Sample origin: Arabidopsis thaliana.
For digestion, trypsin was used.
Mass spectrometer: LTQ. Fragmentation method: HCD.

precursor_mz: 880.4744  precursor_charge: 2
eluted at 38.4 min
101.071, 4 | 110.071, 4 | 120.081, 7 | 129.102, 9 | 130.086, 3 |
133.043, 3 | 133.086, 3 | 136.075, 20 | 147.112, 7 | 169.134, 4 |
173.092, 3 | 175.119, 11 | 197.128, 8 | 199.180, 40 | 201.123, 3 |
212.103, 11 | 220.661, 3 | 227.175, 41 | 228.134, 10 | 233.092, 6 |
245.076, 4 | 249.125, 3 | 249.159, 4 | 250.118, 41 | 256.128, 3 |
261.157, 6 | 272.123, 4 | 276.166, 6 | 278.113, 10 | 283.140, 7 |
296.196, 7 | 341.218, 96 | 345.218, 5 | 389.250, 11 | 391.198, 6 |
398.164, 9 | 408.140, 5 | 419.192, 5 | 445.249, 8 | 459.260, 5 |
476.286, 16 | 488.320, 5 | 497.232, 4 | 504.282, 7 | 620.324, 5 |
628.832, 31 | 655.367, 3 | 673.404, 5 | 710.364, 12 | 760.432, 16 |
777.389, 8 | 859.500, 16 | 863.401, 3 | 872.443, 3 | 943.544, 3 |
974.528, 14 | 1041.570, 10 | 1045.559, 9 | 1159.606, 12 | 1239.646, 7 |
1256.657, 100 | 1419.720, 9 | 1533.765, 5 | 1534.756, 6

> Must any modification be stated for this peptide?
Nope.

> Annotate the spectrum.
y1 +R at 175.119 | y2 +T at 276.166 | y3 +L at 389.250 | y4 +V at 488.320 | y6 +NA at 673.404 | y7 +S at 760.432 | y8 +V at 859.500 | y9 +D at 974.528 | y10 +A at 1045.559 | y11 +N at 1159.606 | y12 +P at 1256.657 | y12^2 at 628.832 | y13 +Y at 1419.720 | y13^2 at 710.364 | y14 +N at 1533.765 | b2 +LI at 227.175 | b3 +N at 341.218 | b4 +Y at 504.282 | y12-17^2 at 620.324 | a2 at 199.180 | a4 at 476.286 | int(PN) at 212.103 | int(IN) at 228.134 | int(NY-28) at 250.118 | int(NY) at 278.113 | int(PNA) at 283.140 | int(INY) at 391.198 | int(PNAD) at 398.164 | int(PNADV) at 497.232 | imm. Y at 136.075 | y14 iso1 at 1534.756

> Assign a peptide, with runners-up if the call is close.
LINYPNADVSNAVLTR (confidence 99%)

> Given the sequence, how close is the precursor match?
The error is +4.4 ppm, given a calculated m/z of 880.4705.

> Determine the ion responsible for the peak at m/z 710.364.
The m/z 710.364 peak is y13^2, meaning the last 13 residues (YPNADVSNAVLTR), charge 2+.

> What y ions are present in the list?
y1, y2, y3, y4, y6, y7, y8, y9, y10, y11, y12, y13 and y14.